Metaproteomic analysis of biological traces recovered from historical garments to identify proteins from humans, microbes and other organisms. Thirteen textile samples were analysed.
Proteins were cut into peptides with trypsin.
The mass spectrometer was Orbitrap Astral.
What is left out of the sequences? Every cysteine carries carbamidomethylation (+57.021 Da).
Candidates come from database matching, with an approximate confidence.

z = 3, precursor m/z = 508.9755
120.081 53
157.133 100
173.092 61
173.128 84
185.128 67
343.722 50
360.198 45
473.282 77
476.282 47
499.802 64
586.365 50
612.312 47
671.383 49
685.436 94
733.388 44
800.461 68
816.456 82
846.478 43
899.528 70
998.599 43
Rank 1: LAAGTLVVDPLTAKR (confidence 90%)
Mods: none | Molecular formula: C68H121N19O20 | Bond coverage: 5 of 14 | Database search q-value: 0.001 | Neutral mass: 1523.905 Da | Stretches of unproven order: L1-A2, A3-L6, P10-R15
Peak annotations: 157.133 is a(2), 173.092 is internal-TA, 185.128 is b(2), 499.802 is y(9)^2, 685.436 is y(6), 800.461 is y(7), 899.528 is y(8), 998.599 is y(9)